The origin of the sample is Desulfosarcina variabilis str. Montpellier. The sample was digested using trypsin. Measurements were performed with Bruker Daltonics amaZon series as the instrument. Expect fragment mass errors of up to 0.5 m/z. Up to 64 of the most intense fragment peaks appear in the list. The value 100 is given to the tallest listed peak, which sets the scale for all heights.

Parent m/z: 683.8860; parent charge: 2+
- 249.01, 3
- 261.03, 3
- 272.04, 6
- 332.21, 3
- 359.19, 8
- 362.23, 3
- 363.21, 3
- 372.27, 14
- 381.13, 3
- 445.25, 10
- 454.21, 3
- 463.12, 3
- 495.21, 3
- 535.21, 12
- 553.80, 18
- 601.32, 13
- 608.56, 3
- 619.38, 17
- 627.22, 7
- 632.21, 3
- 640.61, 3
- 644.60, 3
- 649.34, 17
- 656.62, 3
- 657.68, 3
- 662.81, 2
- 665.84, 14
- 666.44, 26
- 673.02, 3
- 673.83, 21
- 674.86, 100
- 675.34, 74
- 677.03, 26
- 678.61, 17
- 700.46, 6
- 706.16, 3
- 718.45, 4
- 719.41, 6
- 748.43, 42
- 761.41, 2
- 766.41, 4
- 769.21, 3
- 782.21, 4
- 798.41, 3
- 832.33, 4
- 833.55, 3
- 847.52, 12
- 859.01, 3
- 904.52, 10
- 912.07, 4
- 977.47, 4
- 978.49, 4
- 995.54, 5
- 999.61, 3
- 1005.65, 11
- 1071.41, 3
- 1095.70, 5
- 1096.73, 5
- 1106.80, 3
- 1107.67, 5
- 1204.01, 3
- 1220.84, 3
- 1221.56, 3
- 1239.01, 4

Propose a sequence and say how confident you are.
LFTTGVVNYPGAK [99%]

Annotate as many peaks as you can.
362.23: b3
372.27: y4
445.25: b4-H2O
535.21: y5
553.80: y11++
601.32: b6-H2O
619.38: b6
649.34: y6
674.86: precursor-H2O++
700.46: b7-H2O
718.45: b7
748.43: y7
847.52: y8
904.52: y9
977.47: b9-H2O
978.49: b9-NH3
995.54: b9
1005.65: y10

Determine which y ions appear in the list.
y4, y5, y6, y7, y8, y9, y10 and y11.

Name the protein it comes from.
Hydroxylamine reductase (hcp_2, A0A5K7Z6W1, Desulfosarcina widdelii), residues 321 to 333; the same sequence is also encoded elsewhere (other genes: 1).